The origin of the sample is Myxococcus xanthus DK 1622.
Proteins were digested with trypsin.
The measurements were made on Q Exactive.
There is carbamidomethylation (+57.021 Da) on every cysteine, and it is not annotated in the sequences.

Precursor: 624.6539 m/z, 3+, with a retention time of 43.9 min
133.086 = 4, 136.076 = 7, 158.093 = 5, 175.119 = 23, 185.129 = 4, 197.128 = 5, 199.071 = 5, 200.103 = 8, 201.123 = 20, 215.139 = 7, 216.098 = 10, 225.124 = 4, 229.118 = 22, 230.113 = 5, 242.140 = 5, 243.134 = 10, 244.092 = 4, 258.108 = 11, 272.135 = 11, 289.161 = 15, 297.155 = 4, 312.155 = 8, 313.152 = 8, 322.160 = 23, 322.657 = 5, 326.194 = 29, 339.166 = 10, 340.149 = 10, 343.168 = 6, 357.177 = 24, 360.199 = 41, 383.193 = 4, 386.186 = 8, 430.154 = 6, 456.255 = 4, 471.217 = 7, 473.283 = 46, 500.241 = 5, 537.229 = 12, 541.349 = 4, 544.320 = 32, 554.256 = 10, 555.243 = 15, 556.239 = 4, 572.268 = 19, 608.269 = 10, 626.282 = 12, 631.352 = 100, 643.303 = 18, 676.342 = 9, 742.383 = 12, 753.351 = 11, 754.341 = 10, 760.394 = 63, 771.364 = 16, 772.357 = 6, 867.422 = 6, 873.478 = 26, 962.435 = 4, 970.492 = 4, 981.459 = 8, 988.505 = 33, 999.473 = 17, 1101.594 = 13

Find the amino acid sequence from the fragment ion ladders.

Precursor m/z = 624.6539, charge = 3+, neutral mass = 1870.940 Da.

y series read C-terminus first; origin at water plus a proton (19.018):
y1 175.119: +156.101 = R
y2 289.161: +114.042 = N
y3 360.199: +71.038 = A
y4 473.283: +113.084 = L/I
y5 544.320: +71.037 = A
y6 631.352: +87.032 = S
y7 760.394: +129.042 = E
y8 873.478: +113.084 = L/I
y9 988.505: +115.027 = D
y10 1101.594: +113.089 = L/I
The whole peptide (MH+) lies 770.35 above the last y ion, matching unidentified residues

b series, read from the N-terminus, beginning at a proton (1.007):
b2 258.108: +257.101 = perhaps A + W, or C(+57.02) + P, or E + Q (order unknown)
b3 357.177: +99.069 = V
b4 471.217: +114.040 = N
b5 572.268: +101.051 = T
b6 643.303: +71.035 = A
b7 771.364: +128.061 = Q
b9 999.473: +228.109 = perhaps D + L/I, or E + V, or M + P (order unknown)

Together the steps give <257.101>VNTAQLDLESALANR, with each open stretch written as its mass. Mass does not tell L from I, so L stands for either.

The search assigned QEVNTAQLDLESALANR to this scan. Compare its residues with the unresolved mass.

Gap 257.101 -> QE (257.101)
Its calculated mass is 1870.938 Da, and the precursor gives 1870.940.

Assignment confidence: near certain
Assignments: 631.352: y6, 760.394: y7, 473.283: y4, 360.199: y3, 988.505: y9, 544.320: y5, 873.478: y8, 357.177: b3, 175.119: y1, 229.118: internal EV, 201.123: internal EV-28, 572.268: b5, 643.303: b6, 999.473: b9, 771.364: b7, 555.243: b5-17, 289.161: y2, 1101.594: y10, 742.383: y7-18, 626.282: b6-17, 753.351: b7-18, 258.108: b2, 272.135: y2-17, 216.098: internal NT, 243.134: internal LE, 554.256: b5-18, 754.341: b7-17, 340.149: b3-17, 339.166: b3-18, 200.103: internal AQ, 981.459: b9-18, 215.139: internal LE-28, 471.217: b4, 867.422: b8-17, 158.093: y1-17, 230.113: a2, 185.129: internal AL, 225.124: internal LE-18, 970.492: y9-18, 456.255: y4-17